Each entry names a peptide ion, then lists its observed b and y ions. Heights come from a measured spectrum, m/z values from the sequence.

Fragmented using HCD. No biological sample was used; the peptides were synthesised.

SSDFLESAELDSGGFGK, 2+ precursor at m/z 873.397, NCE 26
147.113  20 = y1 | 175.071  31 = b2 | 204.134  108 = y2 | 290.098  354 = b3 | 351.203  47 = y3
408.224  55 = y4 | 437.167  310 = b4 | 465.246  96 = y5 | 550.251  257 = b5 | 552.278  196 = y6
598.775  13 = y12++ | 655.317  22 = y13++ | 667.305  222 = y7 | 679.293  196 = b6 | 728.851  35 = y14++
766.325  69 = b7 | 780.389  280 = y8 | 786.365  10 = y15++ | 837.362  73 = b8 | 909.431  483 = y9
966.405  72 = b9 | 980.468  481 = y10 | 1067.500  1000 = y11 | 1079.489  26 = b10 | 1194.516  16 = b11
1196.543  911 = y12 | 1281.548  9 = b12 | 1309.627  370 = y13 | 1395.591  13 = b14 | 1456.695  48 = y14
1542.659  9 = b15 | 1571.722  15 = y15 | 1599.681  10 = b16

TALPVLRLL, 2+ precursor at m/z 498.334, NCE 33
132.102  3 = y1 | 173.092  354 = b2 | 245.186  5 = y2 | 286.176  41 = b3 | 307.223  1 = y5++
355.750  352 = y6++ | 383.229  2 = b4 | 401.287  21 = y3 | 412.292  22 = y7++ | 514.371  149 = y4
613.440  133 = y5 | 710.492  1000 = y6 | 751.482  3 = b7 | 823.576  75 = y7 | 864.567  1 = b8
894.614  8 = y8

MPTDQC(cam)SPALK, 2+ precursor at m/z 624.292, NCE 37
147.113  461 = y1 | 229.101  119 = b2 | 260.197  364 = y2 | 330.148  175 = b3 | 331.234  97 = y3
428.287  1000 = y4 | 445.175  95 = b4 | 515.319  382 = y5 | 558.771  417 = y10++ | 573.234  65 = b5
675.349  346 = y6 | 733.264  20 = b6 | 803.408  248 = y7 | 820.296  74 = b7 | 918.435  577 = y8
988.386  45 = b9 | 1019.483  770 = y9 | 1116.535  326 = y10

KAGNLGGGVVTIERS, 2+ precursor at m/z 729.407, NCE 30
200.139  85 = b2 | 257.161  67 = b3 | 262.151  102 = y2 | 371.204  47 = b4 | 391.194  58 = y3
484.288  145 = b5 | 504.278  46 = y4 | 541.309  45 = b6 | 598.331  25 = b7 | 605.325  176 = y5
655.352  22 = b8 | 665.360  22 = y14++ | 676.886  104 = b14++ | 704.394  190 = y6 | 754.421  59 = b9
803.462  57 = y7 | 853.489  72 = b10 | 860.484  117 = y8 | 917.505  245 = y9 | 954.537  24 = b11
974.527  1000 = y10 | 1087.611  215 = y11 | 1196.663  32 = b13 | 1201.654  70 = y12 | 1258.675  253 = y13
1329.712  180 = y14

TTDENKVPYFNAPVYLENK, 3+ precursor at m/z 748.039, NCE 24
147.113  46 = y1 | 203.103  156 = b2 | 261.156  69 = y2 | 390.198  45 = y3 | 431.737  487 = y7++
443.219  38 = b8++ | 447.172  31 = b4 | 467.256  63 = y8++ | 503.282  37 = y4 | 561.215  28 = b5
597.811  39 = y10++ | 598.285  83 = b10++ | 655.307  141 = b11++ | 666.346  159 = y5 | 689.310  79 = b6
690.825  237 = b12++ | 727.869  179 = y12++ | 765.414  64 = y6 | 788.378  322 = b7 | 841.451  37 = y14++
862.467  1000 = y7 | 885.431  85 = b8 | 898.473  40 = y15++ | 933.504  177 = y8 | 962.994  47 = y16++
1020.507  246 = y17++ | 1047.547  218 = y9 | 1048.495  175 = b9 | 1048.502  175 = b18++ | 1071.031  30 = y18++
1194.615  61 = y10 | 1195.563  104 = b10 | 1357.679  31 = y11 | 1380.643  83 = b12 | 1454.731  84 = y12

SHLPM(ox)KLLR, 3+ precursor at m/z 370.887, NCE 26
175.119  179 = y1 | 201.147  74 = y3++ | 225.098  933 = b2 | 265.195  55 = y4++ | 288.203  469 = y2
291.639  31 = b5++ | 338.182  561 = b3 | 338.712  83 = y5++ | 355.686  22 = b6++ | 387.239  1000 = y6++
401.287  921 = y3 | 412.228  51 = b7++ | 435.235  138 = b4 | 443.781  769 = y7++ | 512.310  48 = y8++
529.382  454 = y4 | 582.270  128 = b5 | 676.417  97 = y5 | 710.365  16 = b6 | 773.470  94 = y6

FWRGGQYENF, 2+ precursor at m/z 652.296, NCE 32
166.086  421 = y1 | 280.129  383 = y2 | 334.155  79 = b2 | 366.682  53 = b6++ | 409.172  15 = y3
448.214  74 = b7++ | 490.256  187 = b3 | 512.735  69 = b8++ | 569.757  28 = b9++ | 578.762  12 = y9++
604.299  137 = b5 | 732.358  967 = b6 | 895.421  575 = b7 | 970.438  144 = y8 | 1024.464  1000 = b8
1138.506  262 = b9 | 1156.517  58 = y9

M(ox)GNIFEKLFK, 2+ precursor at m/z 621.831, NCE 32
147.113  387 = y1 | 205.064  549 = b2 | 294.181  437 = y2 | 319.107  406 = b3 | 407.265  273 = y3
432.191  203 = b4 | 462.781  34 = y7++ | 519.803  119 = y8++ | 535.360  252 = y4 | 548.313  60 = y9++
579.260  34 = b5 | 664.403  250 = y5 | 708.302  80 = b6 | 811.471  1000 = y6 | 836.397  56 = b7
924.555  363 = y7 | 949.481  220 = b8 | 1038.598  157 = y8 | 1095.620  184 = y9 | 1096.550  112 = b9

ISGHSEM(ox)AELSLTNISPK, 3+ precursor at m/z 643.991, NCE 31
147.113  125 = y1 | 201.123  173 = b2 | 244.166  324 = y2 | 258.145  23 = b3 | 331.198  315 = y3
379.661  136 = b7++ | 395.204  39 = b4 | 415.179  121 = b8++ | 430.248  22 = y8++ | 444.282  41 = y4
479.700  338 = b9++ | 536.242  38 = b10++ | 558.325  146 = y5 | 579.758  35 = b11++ | 611.278  97 = b6
659.372  643 = y6 | 758.314  156 = b7 | 772.456  359 = y7 | 829.351  217 = b8 | 836.914  40 = y15++
859.488  1000 = y8 | 908.941  34 = y17++ | 958.393  563 = b9 | 972.572  348 = y9 | 1071.478  44 = b10
1158.510  31 = b11